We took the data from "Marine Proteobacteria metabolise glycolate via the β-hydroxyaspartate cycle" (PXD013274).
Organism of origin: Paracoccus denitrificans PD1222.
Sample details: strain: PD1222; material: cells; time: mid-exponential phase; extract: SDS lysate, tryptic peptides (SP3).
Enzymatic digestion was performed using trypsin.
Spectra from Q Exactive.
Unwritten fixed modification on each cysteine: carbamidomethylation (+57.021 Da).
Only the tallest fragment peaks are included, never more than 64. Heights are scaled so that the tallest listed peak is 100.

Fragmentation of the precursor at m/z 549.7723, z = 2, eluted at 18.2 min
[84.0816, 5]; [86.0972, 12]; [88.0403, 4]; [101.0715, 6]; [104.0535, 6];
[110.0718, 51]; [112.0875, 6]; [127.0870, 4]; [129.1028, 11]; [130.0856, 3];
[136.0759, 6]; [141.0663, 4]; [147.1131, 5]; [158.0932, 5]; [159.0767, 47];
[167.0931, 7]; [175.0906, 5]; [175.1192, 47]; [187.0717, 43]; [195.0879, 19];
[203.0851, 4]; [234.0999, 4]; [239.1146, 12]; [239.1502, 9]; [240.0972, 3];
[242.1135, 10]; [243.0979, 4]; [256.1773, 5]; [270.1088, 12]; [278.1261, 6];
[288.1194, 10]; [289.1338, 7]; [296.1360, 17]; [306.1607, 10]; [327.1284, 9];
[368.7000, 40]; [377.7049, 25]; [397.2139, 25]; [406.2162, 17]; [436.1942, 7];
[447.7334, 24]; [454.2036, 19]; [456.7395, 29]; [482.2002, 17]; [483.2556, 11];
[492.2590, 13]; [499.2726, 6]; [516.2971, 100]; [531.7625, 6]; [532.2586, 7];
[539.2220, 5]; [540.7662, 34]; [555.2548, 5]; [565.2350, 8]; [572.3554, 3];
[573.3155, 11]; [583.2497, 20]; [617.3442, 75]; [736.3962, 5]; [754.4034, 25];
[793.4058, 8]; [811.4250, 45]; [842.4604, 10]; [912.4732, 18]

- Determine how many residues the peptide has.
  The peptide is 10 residues long.

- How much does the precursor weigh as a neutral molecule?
  From (m/z − 1.00728) × 2 we get 1097.530 Da.

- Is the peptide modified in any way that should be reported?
  Modifications to report: none.

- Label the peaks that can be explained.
    175.12 y1 +R
  306.16 y2 +M
  516.30 y4 +PI
  617.34 y5 +T
  754.40 y6 +H
  377.70 y6^2
  811.43 y7 +G
  406.22 y7^2
  912.47 y8 +T
  456.74 y8^2
  492.26 y9^2 +A
  187.07 b2 +DA
  288.12 b3 +T
  482.20 b5 +GH
  583.25 b6 +T
  158.09 y1-NH3
  289.13 y2-NH3
  499.27 y4-NH3
  736.40 y6-H2O
  368.70 y6-H2O^2
  397.21 y7-H2O^2
  447.73 y8-H2O^2
  483.26 y9-H2O^2
  270.11 b3-H2O
  327.13 b4-H2O
  565.24 b6-H2O
  88.04 a1
  159.08 a2
  454.20 a5
  555.25 a6
  540.77 precursor-H2O^2
  167.09 int GH-CO
  195.09 int GH
  239.11 int HT
  278.13 int TGH-H2O
  296.14 int TGH
  86.10 immonium L/I
  104.05 immonium M
  110.07 immonium H
  112.09 immonium R-NH3

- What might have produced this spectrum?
  DATGHTPIMR
Confidence in the match: almost certain